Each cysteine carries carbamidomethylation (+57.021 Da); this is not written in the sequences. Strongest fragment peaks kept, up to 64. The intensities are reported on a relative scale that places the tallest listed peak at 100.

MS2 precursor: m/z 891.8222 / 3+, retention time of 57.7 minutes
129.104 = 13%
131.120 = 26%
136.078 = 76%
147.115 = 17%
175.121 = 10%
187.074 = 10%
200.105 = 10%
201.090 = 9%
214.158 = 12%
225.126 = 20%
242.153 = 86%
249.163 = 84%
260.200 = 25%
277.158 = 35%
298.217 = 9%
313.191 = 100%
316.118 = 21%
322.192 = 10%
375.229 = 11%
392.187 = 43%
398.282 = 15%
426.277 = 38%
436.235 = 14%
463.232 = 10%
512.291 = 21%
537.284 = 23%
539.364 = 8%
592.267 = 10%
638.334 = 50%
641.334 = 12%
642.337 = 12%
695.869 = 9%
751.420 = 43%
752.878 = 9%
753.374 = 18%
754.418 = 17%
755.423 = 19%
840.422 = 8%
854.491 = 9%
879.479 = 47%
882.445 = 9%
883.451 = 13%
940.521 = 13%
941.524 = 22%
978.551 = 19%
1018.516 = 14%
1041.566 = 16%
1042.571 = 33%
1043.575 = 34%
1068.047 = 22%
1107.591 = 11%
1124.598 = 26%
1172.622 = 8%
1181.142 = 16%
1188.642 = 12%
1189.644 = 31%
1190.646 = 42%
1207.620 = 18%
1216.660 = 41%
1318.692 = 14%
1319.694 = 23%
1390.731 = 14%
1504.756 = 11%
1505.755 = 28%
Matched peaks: y1 +R at 175.121, y2 +F at 322.192, y3 +N at 436.235, y4 +T at 537.284, y5 +T at 638.334, y6 +L at 751.420, y7 +Q at 879.479, y8 +V at 978.551, y9 +E at 1107.591, y14++ at 840.422, y17++ +DQL at 1018.516, y18++ +V at 1068.047, y19++ +I at 1124.598, y20++ +I at 1181.142, y21++ +A at 1216.660, b2 +IQ at 242.153, b3 +A at 313.191, b4 +I at 426.277, b5 +I at 539.364, y20-NH3++ at 1172.622, b2-NH3 at 225.126, a2 at 214.158, a4 at 398.282, QA internal at 200.105, AII internal at 298.217
Suggested sequence: IQAIIVDQLGKEEEEVQLTTNFR
Confidence: 0.95
Not ruled out: IQAIIVDQLDKEEAEVQLTTNFR [0.05]
Another sequence also explains some of the peaks.
Molecular formula: C117H193N31O40
Calculated mass: 2672.4021 Da
Precursor error: +15.9 ppm
Intensity explained: 44%
Source protein: Acyl carrier protein (acpP, A0A2R7ZZG0)
Position in protein: 6-28
Organism: Carnobacterium divergens
Order taken from the database: I1-Q2, D7-L9, G10-E14
Apparently also in the isolation window: YLDAEFTSVLEHDLK, 2+, precursor 890.46. Ions: y1 at 147.115, y2 at 260.200, b2 at 277.158, y3 at 375.229, b3 at 392.187, y4 at 512.291, b5 at 592.267, y5 at 641.334, y6 at 754.418, y8 at 940.521, y9 at 1041.566, y10 at 1188.642

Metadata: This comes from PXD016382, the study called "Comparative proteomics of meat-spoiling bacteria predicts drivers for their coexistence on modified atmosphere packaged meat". Sample details: material: bacterial cells; medium: meat simulation medium; time: exponential growth phase. The protease here was trypsin. Mass spectrometer Q Exactive HF-X, fragmentation HCD.